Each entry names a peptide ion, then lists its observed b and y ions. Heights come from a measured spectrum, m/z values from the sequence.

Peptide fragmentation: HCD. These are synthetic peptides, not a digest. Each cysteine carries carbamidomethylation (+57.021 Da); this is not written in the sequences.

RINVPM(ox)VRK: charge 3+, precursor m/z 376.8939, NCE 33
147.1128	2	y1
192.6213	1	b3^2+
270.1924	14	b2
303.2139	3	y2
323.6889	11	y5^2+
384.2354	100	b3
402.2823	12	y3
483.3038	22	b4
549.3177	11	y4
646.3705	22	y5

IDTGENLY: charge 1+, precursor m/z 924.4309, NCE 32
182.0812	5	y1
229.1183	42	b2
295.1652	15	y2
330.1660	20	b3
387.1874	15	b4
409.2082	3	y3
516.2300	55	b5
630.2729	100	b6
696.3199	6	y6
743.3570	40	b7

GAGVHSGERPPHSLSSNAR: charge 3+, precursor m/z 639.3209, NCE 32
129.0659	2	b2
175.1190	5	y1
186.0873	13	b3
285.1557	6	b4
422.2146	19	b5
426.2096	4	b9^2+
509.2467	5	b6
533.2755	8	y10^2+
534.2631	4	y5
566.2681	2	b7
591.7917	2	b12^2+
611.3260	4	y11^2+
647.3471	3	y6
704.3580	34	y13^2+
734.3792	7	y7
747.8740	100	y14^2+
816.4035	95	y15^2+
835.9033	2	b17^2+
865.9377	3	y16^2+
871.4219	3	b18^2+
894.4484	7	y17^2+
1065.5436	7	y10

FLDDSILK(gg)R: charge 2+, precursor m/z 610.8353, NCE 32
175.1190	13	y1
261.1598	19	b2
376.1867	7	b3
417.2568	11	y2
480.7591	1	y7^2+
491.2137	3	b4
530.3409	25	y3
537.3011	3	y8^2+
578.2457	3	b5
643.4250	13	y4
730.4570	28	y5
845.4839	24	y6
960.5109	100	y7
1073.5950	10	y8

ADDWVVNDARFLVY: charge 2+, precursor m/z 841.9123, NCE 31
182.0812	10	y1
187.0713	8	b2
281.1496	19	y2
302.0983	31	b3
488.1776	43	b4
571.7649	15	b10^2+
587.2460	20	b5
686.3144	8	b6
768.4403	42	y6
883.4672	9	y7
997.5101	53	y8
1096.5786	100	y9
1142.5225	15	b10
1195.6470	36	y10
1289.5909	25	b11
1402.6750	27	b12

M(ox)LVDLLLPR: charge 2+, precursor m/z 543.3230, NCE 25
175.1190	3	y1
261.1267	59	b2
272.1717	41	y2
360.1952	57	b3
385.2558	37	y3
475.2221	12	b4
498.3398	33	y4
588.3062	9	b5
611.4239	25	y5
701.3902	15	b6
726.4509	95	y6
814.4743	13	b7
825.5193	100	y7
938.6033	10	y8

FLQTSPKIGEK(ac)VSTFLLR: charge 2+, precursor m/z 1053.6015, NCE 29
175.1190	17	y1
261.1598	12	b2
389.2183	16	b3
577.2980	14	b5
736.4352	14	y6
765.4561	69	y13^2+
808.9722	11	y14^2+
859.4960	13	y15^2+
915.5298	49	b8
923.5253	11	y16^2+
1005.6091	14	y8
1191.6732	100	y10
1304.7573	41	y11
1529.9050	88	y13
1616.9370	9	y14